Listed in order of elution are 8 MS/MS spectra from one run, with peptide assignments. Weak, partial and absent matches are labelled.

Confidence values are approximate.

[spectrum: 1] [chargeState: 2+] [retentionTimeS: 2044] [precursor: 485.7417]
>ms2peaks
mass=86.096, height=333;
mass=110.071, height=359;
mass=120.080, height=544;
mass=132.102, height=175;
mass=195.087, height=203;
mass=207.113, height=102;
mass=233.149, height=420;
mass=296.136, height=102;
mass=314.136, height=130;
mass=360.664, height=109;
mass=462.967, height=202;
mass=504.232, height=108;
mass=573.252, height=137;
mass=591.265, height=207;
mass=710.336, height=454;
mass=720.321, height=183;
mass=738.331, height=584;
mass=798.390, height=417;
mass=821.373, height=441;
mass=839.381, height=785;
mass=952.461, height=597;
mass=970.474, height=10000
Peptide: ATHGHSFTL [0.99]
Formula: C43H63N13O13; Precursor mass error: +2.1 ppm; From protein: Ankyrin repeat domain-containing protein 42 (ANKRD42, Q8N9B4); Neutral mass: 969.469 Da
Peak annotations:
y1 +L: 132.10
y2 +T: 233.15
y7: 798.39
b5: 504.23
b6 +S: 591.27
b6++: 296.14
b7 +F: 738.33
b8 +T: 839.38
b6-H2O: 573.25
b7-H2O: 720.32
b7-H2O++: 360.66
b8-H2O: 821.37
a7: 710.34
parent: 970.47
L/I immonium: 86.10
H immonium: 110.07
F immonium: 120.08

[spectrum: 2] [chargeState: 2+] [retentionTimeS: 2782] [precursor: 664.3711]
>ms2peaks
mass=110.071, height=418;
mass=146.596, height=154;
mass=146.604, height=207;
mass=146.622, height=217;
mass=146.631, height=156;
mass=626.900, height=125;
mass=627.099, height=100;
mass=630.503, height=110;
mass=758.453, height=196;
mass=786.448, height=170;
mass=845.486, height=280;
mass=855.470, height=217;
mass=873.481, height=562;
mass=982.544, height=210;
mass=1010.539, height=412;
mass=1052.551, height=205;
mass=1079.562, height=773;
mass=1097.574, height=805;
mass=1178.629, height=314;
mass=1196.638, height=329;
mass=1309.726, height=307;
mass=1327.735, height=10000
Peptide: GLVSRSSVSHSVL [0.90]
Formula: C56H98N18O19; Precursor mass error: +1.6 ppm; From protein: ADP-ribosylation factor GTPase-activating protein 2 (ARFGAP2, Q8N6H7); Neutral mass: 1326.728 Da
Peak annotations:
b8: 786.45
b9 +S: 873.48
b10 +H: 1010.54
b11 +S: 1097.57
b12 +V: 1196.64
b9-H2O: 855.47
b11-H2O: 1079.56
b12-H2O: 1178.63
a8: 758.45
a9: 845.49
a10: 982.54
parent: 1327.74
H immonium: 110.07

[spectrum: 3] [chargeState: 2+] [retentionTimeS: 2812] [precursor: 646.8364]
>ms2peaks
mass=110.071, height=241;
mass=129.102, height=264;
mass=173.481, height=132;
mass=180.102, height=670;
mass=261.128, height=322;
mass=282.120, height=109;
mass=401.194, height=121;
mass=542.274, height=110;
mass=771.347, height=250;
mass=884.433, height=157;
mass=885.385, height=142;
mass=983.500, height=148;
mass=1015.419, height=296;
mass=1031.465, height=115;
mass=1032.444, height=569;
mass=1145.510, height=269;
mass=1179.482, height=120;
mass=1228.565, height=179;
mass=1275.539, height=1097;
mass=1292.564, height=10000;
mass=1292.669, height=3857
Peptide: NLYHENIVKY [0.90]
Formula: C60H89N15O17; Precursor mass error: +1.7 ppm; From protein: Tyrosine-protein kinase JAK1 (JAK1, P23458); Neutral mass: 1291.658 Da
Peak annotations:
b6: 771.35
b7 +I: 884.43
b8 +V: 983.50
parent: 1292.67
H immonium: 110.07

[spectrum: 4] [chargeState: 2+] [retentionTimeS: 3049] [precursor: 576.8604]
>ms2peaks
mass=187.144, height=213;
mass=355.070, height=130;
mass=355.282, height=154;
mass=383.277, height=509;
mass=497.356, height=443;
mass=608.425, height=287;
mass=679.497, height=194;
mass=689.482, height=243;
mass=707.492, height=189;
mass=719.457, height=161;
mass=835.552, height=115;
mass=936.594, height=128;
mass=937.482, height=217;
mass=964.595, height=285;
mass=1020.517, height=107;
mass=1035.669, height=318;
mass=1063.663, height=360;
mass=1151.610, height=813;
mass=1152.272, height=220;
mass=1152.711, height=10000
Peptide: RLLPKVQEVA [0.90]
Formula: C52H93N15O14; Precursor mass error: +3.1 ppm; From protein: Suppressor APC domain-containing protein 2 (SAPCD2, Q86UD0); Neutral mass: 1151.706 Da
Peak annotations:
b3 +RLL: 383.28
b5 +PK: 608.43
b6 +V: 707.49
b7 +Q: 835.55
b8 +E: 964.60
b9 +V: 1063.66
b6-H2O: 689.48
a3: 355.28
a6: 679.50
a8: 936.59
a9: 1035.67
parent: 1152.71

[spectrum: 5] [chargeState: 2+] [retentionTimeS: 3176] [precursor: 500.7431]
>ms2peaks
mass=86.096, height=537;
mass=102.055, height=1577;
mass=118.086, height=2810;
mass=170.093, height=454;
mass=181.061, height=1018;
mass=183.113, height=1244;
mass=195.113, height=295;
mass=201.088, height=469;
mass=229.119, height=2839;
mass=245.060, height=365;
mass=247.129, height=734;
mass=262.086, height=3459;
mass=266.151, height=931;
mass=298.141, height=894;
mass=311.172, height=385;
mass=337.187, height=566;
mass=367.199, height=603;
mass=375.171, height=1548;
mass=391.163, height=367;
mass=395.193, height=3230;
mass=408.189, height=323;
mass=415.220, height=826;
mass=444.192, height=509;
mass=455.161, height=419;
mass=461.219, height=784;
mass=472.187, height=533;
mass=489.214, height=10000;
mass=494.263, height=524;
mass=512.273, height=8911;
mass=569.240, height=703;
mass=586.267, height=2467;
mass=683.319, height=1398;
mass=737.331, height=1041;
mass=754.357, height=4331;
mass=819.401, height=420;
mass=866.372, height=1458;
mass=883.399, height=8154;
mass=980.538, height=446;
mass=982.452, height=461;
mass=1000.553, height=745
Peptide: NM[+15.9949]LNPPAEV [0.99]
Formula: C42H69N11O15S; Precursor mass error: +2.1 ppm; From protein: X-ray repair cross-complementing protein 5 (XRCC5, P13010); Neutral mass: 999.472 Da
Peak annotations:
y1 +V: 118.09
y2 +E: 247.13
y4 +PA: 415.22
y5 +P: 512.27
b2 +NM[+15.9949]: 262.09
b3 +L: 375.17
b4 +N: 489.21
b5 +P: 586.27
b6 +P: 683.32
b7 +A: 754.36
b8 +E: 883.40
y2-H2O: 229.12
y5-H2O: 494.26
b2-NH3: 245.06
b3-CH4SO: 311.17
b4-NH3: 472.19
b5-NH3: 569.24
b7-NH3: 737.33
b8-CH4SO: 819.40
b8-NH3: 866.37
a4: 461.22
internal PP: 195.11
internal AE: 201.09
internal PPA: 266.15
internal PAE: 298.14
internal PPAE: 395.19
L/I immonium: 86.10
E immonium: 102.06

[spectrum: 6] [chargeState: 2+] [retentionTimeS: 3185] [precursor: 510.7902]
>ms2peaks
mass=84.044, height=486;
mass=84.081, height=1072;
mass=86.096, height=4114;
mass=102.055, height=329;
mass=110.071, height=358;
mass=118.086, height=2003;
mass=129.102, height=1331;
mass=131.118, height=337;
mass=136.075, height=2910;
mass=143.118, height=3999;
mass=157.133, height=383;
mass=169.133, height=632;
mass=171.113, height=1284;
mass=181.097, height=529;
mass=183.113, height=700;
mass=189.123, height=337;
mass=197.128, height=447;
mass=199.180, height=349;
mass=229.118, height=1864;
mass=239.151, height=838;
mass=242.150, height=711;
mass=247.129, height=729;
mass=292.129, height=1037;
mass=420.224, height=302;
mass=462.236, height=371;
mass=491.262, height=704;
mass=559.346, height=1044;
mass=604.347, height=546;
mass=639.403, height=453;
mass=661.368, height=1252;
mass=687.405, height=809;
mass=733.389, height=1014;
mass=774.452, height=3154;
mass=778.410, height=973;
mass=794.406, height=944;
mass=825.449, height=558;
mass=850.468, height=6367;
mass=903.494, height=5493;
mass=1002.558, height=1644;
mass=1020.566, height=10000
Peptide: GIYQKAIEV [0.99]
Formula: C47H77N11O14; Precursor mass error: +0.7 ppm; From protein: Pre-mRNA-splicing factor SYF1 (XAB2, Q9HCS7); Neutral mass: 1019.566 Da
Peak annotations:
y1 +V: 118.09
y2 +E: 247.13
y5 +KAI: 559.35
y6 +Q: 687.41
y7 +Y: 850.47
b2 +GI: 171.11
b4 +YQ: 462.24
b6 +KA: 661.37
b7 +I: 774.45
b8 +E: 903.49
y2-H2O: 229.12
a2: 143.12
internal YQ: 292.13
internal YQK: 420.22
internal YQKA: 491.26
E-H2O immonium: 84.04
K-NH3 immonium: 84.08
L/I immonium: 86.10
E immonium: 102.06
Y immonium: 136.08

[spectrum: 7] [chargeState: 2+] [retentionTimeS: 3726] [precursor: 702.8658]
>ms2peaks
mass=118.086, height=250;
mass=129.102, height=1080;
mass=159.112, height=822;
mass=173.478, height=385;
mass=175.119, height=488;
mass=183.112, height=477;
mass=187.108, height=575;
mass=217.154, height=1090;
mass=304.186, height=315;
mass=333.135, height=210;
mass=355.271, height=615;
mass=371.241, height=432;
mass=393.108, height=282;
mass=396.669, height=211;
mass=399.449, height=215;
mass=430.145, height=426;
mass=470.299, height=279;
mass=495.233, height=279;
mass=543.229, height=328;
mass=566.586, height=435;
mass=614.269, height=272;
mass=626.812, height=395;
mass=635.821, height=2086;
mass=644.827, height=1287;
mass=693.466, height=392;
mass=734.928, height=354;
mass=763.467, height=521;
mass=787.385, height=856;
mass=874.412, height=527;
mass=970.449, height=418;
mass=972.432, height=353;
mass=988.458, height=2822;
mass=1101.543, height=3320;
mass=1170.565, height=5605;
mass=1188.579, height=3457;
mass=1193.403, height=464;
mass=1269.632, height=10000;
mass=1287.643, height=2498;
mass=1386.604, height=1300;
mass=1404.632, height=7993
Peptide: KIIDDSDSNLSVV [0.60] / KILDDSDSNLSVV [0.40]
I/L variants: identical fragment masses.
Neutral mass: 1403.717 Da
Peak annotations (best match):
y1 +V: 118.09
y2 +V: 217.15
y3 +S: 304.19
b3 +KII: 355.27
b4 +D: 470.30
b7 +DSD: 787.39
b8 +S: 874.41
b9 +N: 988.46
b10 +L: 1101.54
b11 +S: 1188.58
b12 +V: 1287.64
b9-H2O: 970.45
b11-H2O: 1170.57
b12-H2O: 1269.63
internal SV-CO: 159.11
internal SV: 187.11

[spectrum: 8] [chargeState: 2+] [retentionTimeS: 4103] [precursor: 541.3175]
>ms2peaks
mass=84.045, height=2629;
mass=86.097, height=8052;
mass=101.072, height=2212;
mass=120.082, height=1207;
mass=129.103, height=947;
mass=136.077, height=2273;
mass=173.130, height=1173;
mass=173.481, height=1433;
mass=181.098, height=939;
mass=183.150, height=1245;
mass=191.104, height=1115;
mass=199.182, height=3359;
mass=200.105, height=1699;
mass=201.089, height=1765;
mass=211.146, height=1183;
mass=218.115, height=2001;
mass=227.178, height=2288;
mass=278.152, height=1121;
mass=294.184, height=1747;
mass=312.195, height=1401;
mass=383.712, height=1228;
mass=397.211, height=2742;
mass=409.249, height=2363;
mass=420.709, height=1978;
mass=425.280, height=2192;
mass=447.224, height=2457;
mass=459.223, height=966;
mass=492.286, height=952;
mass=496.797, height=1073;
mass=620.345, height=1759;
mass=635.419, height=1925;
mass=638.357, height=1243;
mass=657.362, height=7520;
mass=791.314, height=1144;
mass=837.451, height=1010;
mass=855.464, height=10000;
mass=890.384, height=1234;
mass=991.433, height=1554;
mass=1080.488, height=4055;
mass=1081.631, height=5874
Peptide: LLPTPITQQA [0.90]
Formula: C49H84N12O15; Precursor mass error: +2.3 ppm; From protein: Protein PRRC1 (PRRC1, Q96M27); Neutral mass: 1080.620 Da
Peak annotations:
y2 +QA: 218.12
y4 +TQ: 447.22
y6 +PI: 657.36
y8 +PT: 855.46
b2 +LL: 227.18
b4 +PT: 425.28
b6 +PI: 635.42
y2-H2O: 200.11
y2-NH3: 201.09
y8-H2O: 837.45
a2: 199.18
parent: 1081.63
internal LP-CO: 183.15
internal LP: 211.15
internal LPT-H2O: 294.18
internal LPT: 312.20
internal LPTP: 409.25
internal PTPITQ: 638.36
Q-NH3 immonium: 84.05
L/I immonium: 86.10
Q immonium: 101.07

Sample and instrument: The sample was taken from Homo sapiens. Enzyme field: none; sample not digested. Source instrument: Orbitrap Fusion.